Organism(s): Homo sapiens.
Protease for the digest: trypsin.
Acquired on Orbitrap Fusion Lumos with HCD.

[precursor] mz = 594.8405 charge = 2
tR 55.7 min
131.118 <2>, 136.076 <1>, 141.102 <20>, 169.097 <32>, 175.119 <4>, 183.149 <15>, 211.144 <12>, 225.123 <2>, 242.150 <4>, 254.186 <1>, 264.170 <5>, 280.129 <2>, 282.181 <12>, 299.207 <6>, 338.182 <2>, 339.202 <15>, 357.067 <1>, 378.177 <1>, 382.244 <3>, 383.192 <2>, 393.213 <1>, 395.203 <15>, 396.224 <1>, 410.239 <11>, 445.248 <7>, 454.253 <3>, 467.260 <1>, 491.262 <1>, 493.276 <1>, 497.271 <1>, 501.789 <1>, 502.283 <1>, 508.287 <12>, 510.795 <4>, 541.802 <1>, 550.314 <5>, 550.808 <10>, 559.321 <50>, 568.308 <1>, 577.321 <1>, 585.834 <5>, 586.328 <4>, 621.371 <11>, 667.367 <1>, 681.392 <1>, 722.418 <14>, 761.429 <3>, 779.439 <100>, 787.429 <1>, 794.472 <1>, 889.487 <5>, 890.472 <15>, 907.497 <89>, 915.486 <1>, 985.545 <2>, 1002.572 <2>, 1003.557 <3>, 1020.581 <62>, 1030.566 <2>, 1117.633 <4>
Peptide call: APLQGTLLGYR
Confidence: 0.99
Formula: C54H89N15O15; Mass error: +0.2 ppm; Matched intensity: 96%; Backbone bonds with an ion: 10 of 10; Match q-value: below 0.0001; Neutral mass: 1187.666 Da; Stretches of unproven order: none
Explained peaks:
131.118 <2> [none], 136.076 <1> [imm(Y)], 141.102 <20> [a2], 169.097 <32> [b2], 175.119 <4> [y1], 183.149 <15> [int. PL-CO], 211.144 <12> [int. PL], 225.123 <2> [none], 242.150 <4> [int. LQ], 254.186 <1> [a3], 264.170 <5> [b3-H2O], 280.129 <2> [none], 282.181 <12> [b3], 299.207 <6> [none], 338.182 <2> [y2], 339.202 <15> [int. PLQ], 357.067 <1> [none], 378.177 <1> [y3-NH3], 382.244 <3> [a4], 383.192 <2> [none], 393.213 <1> [b4-NH3], 395.203 <15> [y3], 396.224 <1> [int. PLQG], 410.239 <11> [b4], 445.248 <7> [y8-H2O^2+], 454.253 <3> [y8^2+], 467.260 <1> [b5], 491.262 <1> [y4-NH3], 493.276 <1> [none], 497.271 <1> [int. PLQGT], 501.789 <1> [y9-H2O^2+], 502.283 <1> [y9-NH3^2+], 508.287 <12> [y4], 510.795 <4> [y9^2+], 541.802 <1> [none], 550.314 <5> [y10-H2O^2+], 550.808 <10> [y10-NH3^2+], 559.321 <50> [y10^2+], 568.308 <1> [b6], 577.321 <1> [none], 585.834 <5> [p-H2O^2+], 586.328 <4> [p-NH3^2+], 621.371 <11> [y5], 667.367 <1> [none], 681.392 <1> [b7], 722.418 <14> [y6], 761.429 <3> [y7-H2O], 779.439 <100> [y7], 787.429 <1> [none], 794.472 <1> [b8], 889.487 <5> [y8-H2O], 890.472 <15> [y8-NH3], 907.497 <89> [y8], 915.486 <1> [none], 985.545 <2> [none], 1002.572 <2> [y9-H2O], 1003.557 <3> [y9-NH3], 1020.581 <62> [y9], 1030.566 <2> [none], 1117.633 <4> [y10]